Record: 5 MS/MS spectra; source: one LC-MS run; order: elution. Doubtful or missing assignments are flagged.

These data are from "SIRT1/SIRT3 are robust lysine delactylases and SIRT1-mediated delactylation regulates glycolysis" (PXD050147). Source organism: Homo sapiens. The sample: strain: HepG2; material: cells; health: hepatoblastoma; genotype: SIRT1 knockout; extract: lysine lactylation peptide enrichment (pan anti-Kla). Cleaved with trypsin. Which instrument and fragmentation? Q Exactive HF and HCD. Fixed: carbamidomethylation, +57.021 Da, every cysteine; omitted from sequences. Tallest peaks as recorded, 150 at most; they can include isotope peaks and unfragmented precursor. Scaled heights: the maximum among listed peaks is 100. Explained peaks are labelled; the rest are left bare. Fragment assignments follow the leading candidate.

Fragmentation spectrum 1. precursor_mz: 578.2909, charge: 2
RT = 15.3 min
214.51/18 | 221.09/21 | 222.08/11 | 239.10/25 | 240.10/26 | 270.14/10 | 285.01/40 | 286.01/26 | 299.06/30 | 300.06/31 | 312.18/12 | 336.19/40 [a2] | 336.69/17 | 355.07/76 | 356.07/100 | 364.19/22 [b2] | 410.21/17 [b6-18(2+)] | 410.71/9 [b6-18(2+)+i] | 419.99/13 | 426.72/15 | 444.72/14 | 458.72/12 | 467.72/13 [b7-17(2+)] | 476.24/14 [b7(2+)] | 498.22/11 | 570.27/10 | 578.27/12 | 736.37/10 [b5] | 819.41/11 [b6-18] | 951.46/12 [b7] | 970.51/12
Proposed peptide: K[Lactyl]YKPM[Oxidation]TNVS 40% or other 60%
Measured neutral mass: 1154.567 Da

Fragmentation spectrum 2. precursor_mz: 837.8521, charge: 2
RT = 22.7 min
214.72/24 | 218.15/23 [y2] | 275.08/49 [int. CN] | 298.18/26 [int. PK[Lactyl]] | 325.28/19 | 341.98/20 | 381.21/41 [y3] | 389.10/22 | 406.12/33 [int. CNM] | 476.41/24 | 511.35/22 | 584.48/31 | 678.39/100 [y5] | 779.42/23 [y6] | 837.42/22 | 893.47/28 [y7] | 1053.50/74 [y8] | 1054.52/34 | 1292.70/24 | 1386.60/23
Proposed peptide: SECNMCNTPK[Lactyl]YAK 75% or other 25%
Measured neutral mass: 1673.690 Da

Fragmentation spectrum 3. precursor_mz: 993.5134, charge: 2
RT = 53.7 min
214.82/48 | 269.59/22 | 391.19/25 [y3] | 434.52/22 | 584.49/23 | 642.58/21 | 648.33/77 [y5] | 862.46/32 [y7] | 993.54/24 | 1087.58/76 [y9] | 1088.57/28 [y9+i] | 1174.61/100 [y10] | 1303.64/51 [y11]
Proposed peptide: LLSGPSQESPQTLGK[Lactyl]ESR 40% or other 60%
Measured neutral mass: 1985.012 Da

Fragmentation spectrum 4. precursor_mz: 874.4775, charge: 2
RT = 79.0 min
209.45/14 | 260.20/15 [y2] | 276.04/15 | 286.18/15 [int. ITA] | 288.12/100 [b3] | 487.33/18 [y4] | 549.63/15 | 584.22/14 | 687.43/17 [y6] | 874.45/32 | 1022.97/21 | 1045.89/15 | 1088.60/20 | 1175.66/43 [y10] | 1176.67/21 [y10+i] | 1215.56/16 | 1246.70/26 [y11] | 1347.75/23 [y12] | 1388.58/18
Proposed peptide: TGEITASSNK[Lactyl]SLNLLK 40% or other 60%
Measured neutral mass: 1746.940 Da

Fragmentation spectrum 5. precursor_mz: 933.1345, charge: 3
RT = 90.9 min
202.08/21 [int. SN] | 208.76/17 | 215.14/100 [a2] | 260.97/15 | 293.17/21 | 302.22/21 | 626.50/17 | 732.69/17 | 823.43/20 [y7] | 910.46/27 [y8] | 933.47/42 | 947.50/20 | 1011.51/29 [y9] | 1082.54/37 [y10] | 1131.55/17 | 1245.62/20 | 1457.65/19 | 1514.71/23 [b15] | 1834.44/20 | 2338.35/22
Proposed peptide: EISNSDGTRPVGMLGK[Lactyl]ATSTSDM[Oxidation]LLK with an M+1 precursor 40% or other 60%
Measured neutral mass: 2796.382 Da (M+1 peak)